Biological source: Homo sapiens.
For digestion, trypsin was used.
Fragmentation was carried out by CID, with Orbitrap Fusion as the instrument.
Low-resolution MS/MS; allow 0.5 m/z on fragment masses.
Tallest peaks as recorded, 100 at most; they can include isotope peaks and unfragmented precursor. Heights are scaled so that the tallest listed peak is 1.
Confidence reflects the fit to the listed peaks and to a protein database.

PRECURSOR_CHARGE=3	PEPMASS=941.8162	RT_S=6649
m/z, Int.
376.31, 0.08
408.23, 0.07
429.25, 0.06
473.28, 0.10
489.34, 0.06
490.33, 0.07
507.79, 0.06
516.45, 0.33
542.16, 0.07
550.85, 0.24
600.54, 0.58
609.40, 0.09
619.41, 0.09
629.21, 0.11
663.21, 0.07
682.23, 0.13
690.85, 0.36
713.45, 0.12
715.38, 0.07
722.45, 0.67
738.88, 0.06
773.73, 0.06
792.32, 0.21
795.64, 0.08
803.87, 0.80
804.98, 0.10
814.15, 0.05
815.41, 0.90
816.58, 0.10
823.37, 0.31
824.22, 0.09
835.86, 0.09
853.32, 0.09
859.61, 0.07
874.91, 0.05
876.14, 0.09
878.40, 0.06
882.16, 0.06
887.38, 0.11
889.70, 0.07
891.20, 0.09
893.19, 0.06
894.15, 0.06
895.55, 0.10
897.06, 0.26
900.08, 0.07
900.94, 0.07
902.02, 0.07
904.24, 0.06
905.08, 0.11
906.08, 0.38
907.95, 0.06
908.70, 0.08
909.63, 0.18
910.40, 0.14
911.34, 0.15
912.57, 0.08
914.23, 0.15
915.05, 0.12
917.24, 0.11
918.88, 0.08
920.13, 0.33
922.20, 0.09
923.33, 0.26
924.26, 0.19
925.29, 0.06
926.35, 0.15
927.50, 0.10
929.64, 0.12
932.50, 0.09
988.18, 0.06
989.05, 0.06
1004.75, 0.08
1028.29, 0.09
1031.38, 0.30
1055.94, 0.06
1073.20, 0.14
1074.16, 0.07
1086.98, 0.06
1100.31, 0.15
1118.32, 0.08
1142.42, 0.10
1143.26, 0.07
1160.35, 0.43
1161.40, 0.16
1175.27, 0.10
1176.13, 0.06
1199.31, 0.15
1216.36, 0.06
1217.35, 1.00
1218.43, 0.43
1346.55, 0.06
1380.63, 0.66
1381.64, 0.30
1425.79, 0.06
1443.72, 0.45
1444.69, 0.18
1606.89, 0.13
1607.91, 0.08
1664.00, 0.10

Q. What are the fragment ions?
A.
* 376.31 = y1 +K[TMT6plex]
* 490.33 = y2 +N
* 619.41 = y3 +E
* 815.41 = y5 +PV
* 408.23 = y5(2+)
* 1160.35 = y8 +SEE
* 1346.55 = y10 +SV
* 1443.72 = y11 +P
* 722.45 = y11(2+)
* 1606.89 = y12 +Y
* 803.87 = y12(2+)
* 853.32 = y13(2+) +V
* 897.06 = y14(2+) +S
* 932.50 = b7
* 1031.38 = b8 +V
* 516.45 = b8(2+)
* 1118.32 = b9 +S
* 1217.35 = b10 +V
* 609.40 = b10(2+)
* 1380.63 = b11 +Y
* 690.85 = b11(2+)
* 876.14 = b15(2+)
* 926.35 = y6-H2O
* 1142.42 = y8-H2O
* 713.45 = y11-H2O(2+)
* 914.23 = b7-H2O
* 1100.31 = b9-H2O
* 823.37 = b14-H2O(2+)
* 816.58 = y5 M+1
* 927.50 = y6-H2O M+1
* 1143.26 = y8-H2O M+1
* 1161.40 = y8 M+1
* 1218.43 = b10 M+1
* 1381.64 = b11 M+1
* 1444.69 = y11 M+1
* 1607.91 = y12 M+1

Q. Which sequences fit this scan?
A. [TMT6plex]-EVSSADNVSVYPSVSEEPVENK[TMT6plex] [0.99]

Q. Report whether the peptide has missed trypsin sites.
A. None were missed.